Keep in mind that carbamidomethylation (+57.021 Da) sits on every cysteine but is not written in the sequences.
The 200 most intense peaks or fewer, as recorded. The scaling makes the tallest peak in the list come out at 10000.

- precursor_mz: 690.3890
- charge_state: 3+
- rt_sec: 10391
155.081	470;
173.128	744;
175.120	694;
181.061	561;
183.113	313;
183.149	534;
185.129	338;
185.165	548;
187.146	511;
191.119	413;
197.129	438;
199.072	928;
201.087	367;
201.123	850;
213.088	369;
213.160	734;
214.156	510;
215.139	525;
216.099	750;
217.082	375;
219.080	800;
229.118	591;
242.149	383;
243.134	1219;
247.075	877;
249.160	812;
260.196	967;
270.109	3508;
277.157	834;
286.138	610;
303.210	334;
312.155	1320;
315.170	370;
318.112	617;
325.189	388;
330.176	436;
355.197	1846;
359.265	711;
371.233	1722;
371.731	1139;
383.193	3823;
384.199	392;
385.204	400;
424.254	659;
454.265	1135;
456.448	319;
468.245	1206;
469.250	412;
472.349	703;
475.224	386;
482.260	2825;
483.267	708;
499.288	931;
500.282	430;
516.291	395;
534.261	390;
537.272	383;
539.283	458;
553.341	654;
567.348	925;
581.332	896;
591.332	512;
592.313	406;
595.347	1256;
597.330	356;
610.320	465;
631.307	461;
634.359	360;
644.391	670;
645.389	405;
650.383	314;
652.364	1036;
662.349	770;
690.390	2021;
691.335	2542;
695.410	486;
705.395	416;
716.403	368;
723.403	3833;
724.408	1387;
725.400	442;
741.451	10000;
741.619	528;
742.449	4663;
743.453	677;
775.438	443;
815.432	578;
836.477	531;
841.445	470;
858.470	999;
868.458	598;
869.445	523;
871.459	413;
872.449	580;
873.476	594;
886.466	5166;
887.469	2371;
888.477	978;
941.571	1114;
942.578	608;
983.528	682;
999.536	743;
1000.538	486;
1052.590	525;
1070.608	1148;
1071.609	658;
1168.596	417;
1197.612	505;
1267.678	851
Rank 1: ELKD(-h2o)IAAYIESLPGDLVLK
Certainty: likely, 70%
Other contenders: E(-h2o)LKDIAAYIESLPGDLVLK - long shot, 15%; another sequence or form - long shot, 15%
Too few site-determining ions to place the modification firmly.
Protein match: Cytochrome c553 (Rmet_0988, Q1LPQ2)
Ions assigned (top candidate):
  155.081 internal PG
  173.128 internal SL-CO
  183.113 internal SL-H2O
  185.129 internal IA
  185.165 internal LV-CO
  199.072 internal ES-H2O
  201.123 internal SL
  213.160 internal LV
  215.139 a2
  217.082 internal ES
  229.118 internal DL
  243.134 b2
  249.160 internal YI-CO
  260.196 y2
  270.109 internal PGD
  277.157 internal YI
  286.138 internal GDL
  355.197 internal SLPG
  359.265 y3
  371.233 b3
  383.193 internal LPGD
  384.199 internal LPGD isotope
  468.245 b4
  469.250 b4 isotope
  472.349 y4
  482.260 internal PGDLV
  483.267 internal PGDLV isotope
  500.282 b9^2
  581.332 b5
  595.347 internal PGDLVL
  634.359 b6-H2O
  644.391 y6
  645.389 y6 isotope
  652.364 b6
  690.390 precursor^3
  695.410 a7
  705.395 b7-H2O
  723.403 b7
  724.408 b7 isotope
  741.451 y7
  742.449 y7 isotope
  743.453 y7 2nd isotope
  841.445 y16-NH3^2
  858.470 a8
  868.458 b8-H2O
  869.445 b8-NH3
  886.466 b8
  887.469 b8 isotope
  888.477 b8 2nd isotope
  941.571 y9
  942.578 y9 isotope
  1052.590 y10-H2O
  1070.608 y10
  1071.609 y10 isotope
  1197.612 b11-H2O

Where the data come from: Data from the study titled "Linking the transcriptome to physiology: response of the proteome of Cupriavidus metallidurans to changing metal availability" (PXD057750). Species sampled: Cupriavidus metallidurans CH34. Sample details: medium: Tris-buffered mineral salt medium with sodium gluconate. Protease for the digest: trypsin. Recorded with HCD fragmentation (instrument: Orbitrap Exploris 480).